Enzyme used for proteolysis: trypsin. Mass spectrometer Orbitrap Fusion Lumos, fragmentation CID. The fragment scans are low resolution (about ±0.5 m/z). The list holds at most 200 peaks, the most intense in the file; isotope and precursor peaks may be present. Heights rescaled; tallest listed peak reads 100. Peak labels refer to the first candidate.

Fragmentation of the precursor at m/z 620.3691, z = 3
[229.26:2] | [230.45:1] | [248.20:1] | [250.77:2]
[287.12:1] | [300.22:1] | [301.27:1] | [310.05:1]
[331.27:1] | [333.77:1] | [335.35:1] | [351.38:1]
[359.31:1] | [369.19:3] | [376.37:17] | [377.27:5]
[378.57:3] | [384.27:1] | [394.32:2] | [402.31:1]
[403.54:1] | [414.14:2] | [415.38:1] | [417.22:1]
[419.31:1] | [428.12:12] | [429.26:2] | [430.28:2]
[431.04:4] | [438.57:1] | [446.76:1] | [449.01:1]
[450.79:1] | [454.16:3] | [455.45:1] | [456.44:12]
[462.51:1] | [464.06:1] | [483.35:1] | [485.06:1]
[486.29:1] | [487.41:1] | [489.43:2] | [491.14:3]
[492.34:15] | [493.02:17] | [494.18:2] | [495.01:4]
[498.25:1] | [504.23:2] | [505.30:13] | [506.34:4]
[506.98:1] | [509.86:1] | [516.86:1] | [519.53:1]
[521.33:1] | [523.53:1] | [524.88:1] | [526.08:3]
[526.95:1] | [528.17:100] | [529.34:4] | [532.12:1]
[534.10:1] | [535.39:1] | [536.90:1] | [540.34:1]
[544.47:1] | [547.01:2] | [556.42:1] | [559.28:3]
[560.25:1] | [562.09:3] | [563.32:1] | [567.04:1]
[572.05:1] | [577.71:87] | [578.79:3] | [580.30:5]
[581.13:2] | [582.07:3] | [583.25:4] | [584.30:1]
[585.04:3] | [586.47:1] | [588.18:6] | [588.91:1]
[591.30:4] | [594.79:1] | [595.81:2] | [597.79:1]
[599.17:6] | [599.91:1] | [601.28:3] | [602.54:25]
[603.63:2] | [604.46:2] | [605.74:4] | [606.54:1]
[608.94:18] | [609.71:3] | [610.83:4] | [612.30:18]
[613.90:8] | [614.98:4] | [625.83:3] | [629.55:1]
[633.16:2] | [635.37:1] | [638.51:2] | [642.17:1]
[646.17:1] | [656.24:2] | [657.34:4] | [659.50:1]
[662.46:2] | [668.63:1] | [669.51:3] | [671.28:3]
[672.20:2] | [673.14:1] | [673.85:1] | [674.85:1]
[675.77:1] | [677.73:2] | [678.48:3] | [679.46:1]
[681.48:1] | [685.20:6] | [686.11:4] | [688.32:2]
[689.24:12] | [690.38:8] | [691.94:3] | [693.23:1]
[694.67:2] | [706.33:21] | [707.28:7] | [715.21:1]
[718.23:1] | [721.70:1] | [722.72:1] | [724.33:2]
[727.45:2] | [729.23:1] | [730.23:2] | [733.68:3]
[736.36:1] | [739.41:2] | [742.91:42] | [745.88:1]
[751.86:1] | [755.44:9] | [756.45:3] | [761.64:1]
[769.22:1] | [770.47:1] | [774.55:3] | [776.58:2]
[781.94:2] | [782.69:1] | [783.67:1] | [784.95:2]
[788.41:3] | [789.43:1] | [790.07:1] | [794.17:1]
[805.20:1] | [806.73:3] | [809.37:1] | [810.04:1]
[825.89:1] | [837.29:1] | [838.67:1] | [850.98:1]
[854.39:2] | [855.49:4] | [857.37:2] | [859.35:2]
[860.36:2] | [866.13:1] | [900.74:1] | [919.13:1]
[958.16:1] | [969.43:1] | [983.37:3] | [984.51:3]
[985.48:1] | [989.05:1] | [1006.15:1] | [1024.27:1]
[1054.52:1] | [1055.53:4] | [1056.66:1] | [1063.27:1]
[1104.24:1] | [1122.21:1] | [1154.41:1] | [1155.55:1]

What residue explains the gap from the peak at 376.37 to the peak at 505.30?
Between the peaks lies a gap of 128.93, matching glutamate (E), for which the residue mass is 129.04.

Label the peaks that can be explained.
376.37	y1
505.30	y2
706.33	y4
602.54	y9^2
755.44	b5
854.39	b6
428.12	b6^2
492.34	b7^2
528.17	b8^2
577.71	b9^2
742.91	b12^2
601.28	y3-H2O
688.32	y4-H2O
689.24	y4-NH3
612.30	b10-H2O^2 or b10-NH3^2
377.27	y1+i
506.34	y2+i
707.28	y4+i
756.45	b5+i

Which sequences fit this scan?
[TMT6plex]-EILAVVEAVSNEK[TMT6plex]
Estimated probability: 0.99